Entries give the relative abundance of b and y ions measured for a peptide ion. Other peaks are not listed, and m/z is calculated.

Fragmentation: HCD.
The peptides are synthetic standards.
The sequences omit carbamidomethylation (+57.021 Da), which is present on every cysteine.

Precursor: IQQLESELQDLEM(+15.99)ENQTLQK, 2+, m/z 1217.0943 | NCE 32
147.113, int 56 [y1]
242.150, int 1000 [b2]
275.171, int 229 [y2]
370.208, int 977 [b3]
388.255, int 245 [y3]
483.293, int 253 [b4]
489.303, int 338 [y4]
612.335, int 189 [b5]
617.362, int 173 [y5]
699.367, int 50 [b6]
731.405, int 376 [y6]
828.410, int 217 [b7]
860.447, int 206 [y7]
941.494, int 110 [b8]
1007.483, int 271 [y8]
1136.525, int 238 [y9]
1184.579, int 39 [b10]
1249.609, int 161 [y10]
1364.636, int 322 [y11]
1492.695, int 168 [y12]
1605.779, int 113 [y13]

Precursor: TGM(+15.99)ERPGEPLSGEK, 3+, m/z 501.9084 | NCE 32
147.113, int 183 [y1]
159.076, int 247 [b2]
276.155, int 42 [y2]
296.131, int 33 [b5²⁺]
306.112, int 35 [b3]
315.676, int 319 [y6²⁺]
333.177, int 122 [y3]
344.658, int 17 [b6²⁺]
373.169, int 24 [b7²⁺]
420.209, int 367 [y4]
437.690, int 102 [b8²⁺]
457.235, int 55 [y9²⁺]
486.216, int 59 [b9²⁺]
533.293, int 149 [y5]
535.285, int 165 [y10²⁺]
599.807, int 486 [y11²⁺]
630.346, int 551 [y6]
673.324, int 550 [y12²⁺]
688.308, int 18 [b6]
701.835, int 1000 [y13²⁺]
745.330, int 51 [b7]
816.410, int 27 [y8]
874.372, int 134 [b8]
913.463, int 106 [y9]

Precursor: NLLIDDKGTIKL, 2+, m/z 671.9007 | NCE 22
132.102, int 28 [y1]
228.134, int 680 [b2]
260.197, int 320 [y2]
341.218, int 917 [b3]
373.281, int 47 [y3]
454.302, int 254 [b4]
501.795, int 29 [y9²⁺]
531.350, int 60 [y5]
558.337, int 829 [y10²⁺]
569.329, int 128 [b5]
606.353, int 328 [b11²⁺]
614.879, int 186 [y11²⁺]
659.445, int 303 [y6]
684.356, int 238 [b6]
774.472, int 199 [y7]
812.451, int 41 [b7]
889.499, int 590 [y8]
970.520, int 77 [b9]
1002.583, int 1000 [y9]
1083.604, int 450 [b10]
1115.667, int 607 [y10]

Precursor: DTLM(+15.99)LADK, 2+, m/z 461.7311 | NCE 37
147.113, int 615 [y1]
217.082, int 489 [b2]
262.140, int 994 [y2]
297.152, int 58 [y5²⁺]
330.166, int 120 [b3]
333.177, int 1000 [y3]
353.694, int 53 [y6²⁺]
446.261, int 944 [y4]
477.201, int 45 [b4]
593.296, int 688 [y5]
706.380, int 326 [y6]

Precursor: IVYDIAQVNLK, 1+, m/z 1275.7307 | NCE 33
147.113, int 33 [y1]
213.160, int 313 [b2]
260.197, int 57 [y2]
374.240, int 348 [y3]
376.223, int 63 [b3]
473.308, int 422 [y4]
491.250, int 1000 [b4]
601.367, int 333 [y5]
604.334, int 363 [b5]
672.404, int 441 [y6]
675.371, int 403 [b6]
785.488, int 233 [y7]
803.430, int 340 [b7]
900.515, int 98 [y8]
902.498, int 266 [b8]
1016.541, int 79 [b9]
1063.578, int 131 [y9]
1129.625, int 93 [b10]
1162.647, int 22 [y10]

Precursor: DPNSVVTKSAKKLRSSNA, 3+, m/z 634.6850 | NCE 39
213.087, int 550 [b2]
327.130, int 195 [b3]
388.225, int 112 [y7²⁺]
414.162, int 223 [b4]
531.307, int 271 [y10²⁺]
534.263, int 260 [y5]
595.354, int 287 [y11²⁺]
645.878, int 643 [y12²⁺]
647.347, int 732 [y6]
695.412, int 902 [y13²⁺]
744.946, int 336 [y14²⁺]
775.442, int 874 [y7]
788.462, int 374 [y15²⁺]
845.484, int 337 [y16²⁺]
903.537, int 513 [y8]
974.574, int 486 [y9]
1061.606, int 1000 [y10]
1189.701, int 244 [y11]
1290.749, int 240 [y12]
1389.817, int 86 [y13]

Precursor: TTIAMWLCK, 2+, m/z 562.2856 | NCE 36
147.113, int 131 [y1]
203.103, int 442 [b2]
307.143, int 1000 [y2]
387.224, int 47 [b4]
420.228, int 492 [y3]
606.307, int 380 [y4]
737.347, int 347 [y5]
808.384, int 670 [y6]
921.469, int 289 [y7]

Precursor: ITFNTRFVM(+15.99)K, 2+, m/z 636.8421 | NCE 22
147.113, int 299 [y1]
215.139, int 401 [b2]
294.148, int 520 [y2]
393.217, int 66 [y3]
456.242, int 103 [y7²⁺]
529.776, int 1000 [y8²⁺]
540.285, int 172 [y4]
563.789, int 419 [b9²⁺]
580.300, int 937 [y9²⁺]
696.386, int 101 [y5]
733.399, int 140 [b6]
797.434, int 97 [y6]
880.468, int 85 [b7]
911.477, int 199 [y7]
979.536, int 614 [b8]
1058.545, int 443 [y8]
1126.571, int 447 [b9]

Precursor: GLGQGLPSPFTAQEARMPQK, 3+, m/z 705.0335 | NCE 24
147.113, int 28 [y1]
171.113, int 47 [b2]
228.134, int 20 [b3]
356.193, int 55 [b4]
372.224, int 10 [y3]
413.214, int 20 [b5]
526.298, int 51 [b6]
702.359, int 77 [y12²⁺]
745.875, int 14 [y13²⁺]
794.401, int 1000 [y14²⁺]
805.918, int 9 [b16²⁺]
850.943, int 71 [y15²⁺]
879.454, int 328 [y16²⁺]
954.504, int 22 [b10]
971.994, int 107 [y18²⁺]

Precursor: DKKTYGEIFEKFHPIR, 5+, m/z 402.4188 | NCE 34
175.119, int 462 [y1]
193.132, int 803 [y3²⁺]
244.129, int 54 [b2]
261.661, int 122 [y4²⁺]
266.498, int 8 [y6³⁺]
288.203, int 494 [y2]
318.671, int 6 [b5²⁺]
335.195, int 75 [y5²⁺]
347.182, int 17 [b6²⁺]
358.535, int 58 [y8³⁺]
372.224, int 41 [b3]
385.256, int 1000 [y3]
396.229, int 49 [y9³⁺]
399.243, int 215 [y6²⁺]
411.703, int 138 [b7²⁺]
439.243, int 11 [y10³⁺]
458.251, int 38 [y11³⁺]
463.764, int 151 [y7²⁺]
468.245, int 52 [b8²⁺]
473.272, int 28 [b4]
512.605, int 8 [y12³⁺]
522.315, int 296 [y4]
537.298, int 246 [y8²⁺]
593.840, int 68 [y9²⁺]
636.335, int 12 [b5]
658.362, int 11 [y10²⁺]
669.383, int 219 [y5]
686.872, int 40 [y11²⁺]
693.357, int 15 [b6]
797.478, int 51 [y6]
822.399, int 105 [b7]
917.480, int 6 [b15²⁺]
926.521, int 26 [y7]
935.483, int 13 [b8]
1073.589, int 9 [y8]

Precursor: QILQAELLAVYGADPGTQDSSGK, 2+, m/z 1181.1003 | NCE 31
147.113, int 15 [y1]
204.134, int 19 [y2]
242.150, int 128 [b2]
291.166, int 24 [y3]
355.234, int 78 [b3]
378.198, int 48 [y4]
483.293, int 60 [b4]
493.225, int 61 [y5]
554.330, int 50 [b5]
621.284, int 44 [y6]
683.372, int 111 [b6]
722.332, int 34 [y7]
779.353, int 24 [y8]
796.456, int 164 [b7]
876.406, int 1000 [y9]
909.540, int 97 [b8]
980.578, int 107 [b9]
991.433, int 89 [y10]
1062.470, int 41 [y11]
1079.646, int 33 [b10]
1119.491, int 184 [y12]
1282.555, int 219 [y13]
1381.623, int 101 [y14]
1452.660, int 122 [y15]
1565.744, int 49 [y16]
1678.828, int 26 [y17]
1807.871, int 12 [y18]
1878.908, int 19 [y19]

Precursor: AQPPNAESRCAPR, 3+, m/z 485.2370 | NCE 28
172.108, int 7 [y3²⁺]
175.119, int 1 [y1]
200.103, int 93 [b2]
272.172, int 2 [y2]
373.690, int 17 [y6²⁺]
473.730, int 2 [y8²⁺]
476.236, int 1 [b9²⁺]
530.751, int 12 [y9²⁺]
579.278, int 109 [y10²⁺]
579.289, int 109 [b6]
627.804, int 1000 [y11²⁺]

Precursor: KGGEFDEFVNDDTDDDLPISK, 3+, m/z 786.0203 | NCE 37
147.113, int 175 [y1]
234.145, int 578 [y2]
347.229, int 74 [y3]
372.188, int 59 [b4]
444.282, int 1000 [y4]
519.256, int 100 [b5]
557.366, int 176 [y5]
634.283, int 207 [b6]
672.393, int 66 [y6]
763.326, int 402 [b7]
787.420, int 96 [y7]
902.447, int 132 [y8]
910.394, int 385 [b8]
1003.494, int 71 [y9]
1009.463, int 112 [b9]

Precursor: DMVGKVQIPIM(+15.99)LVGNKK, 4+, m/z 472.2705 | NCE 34
147.113, int 1000 [y1]
247.075, int 355 [b2]
273.174, int 110 [y5²⁺]
275.208, int 103 [y2]
339.204, int 89 [y9³⁺]
389.251, int 86 [y3]
403.165, int 86 [b4]
403.234, int 96 [y7²⁺]
446.272, int 875 [y4]
459.776, int 93 [y8²⁺]
484.765, int 88 [b9²⁺]
495.306, int 111 [y13³⁺]
508.302, int 953 [y9²⁺]
514.313, int 153 [y14³⁺]
545.341, int 709 [y5]
547.336, int 211 [y15³⁺]
564.844, int 202 [y10²⁺]
658.425, int 680 [y6]
678.408, int 86 [y12²⁺]
742.455, int 165 [y13²⁺]
770.966, int 92 [y14²⁺]
805.460, int 459 [y7]
871.471, int 106 [b8]
918.544, int 76 [y8]
1015.597, int 241 [y9]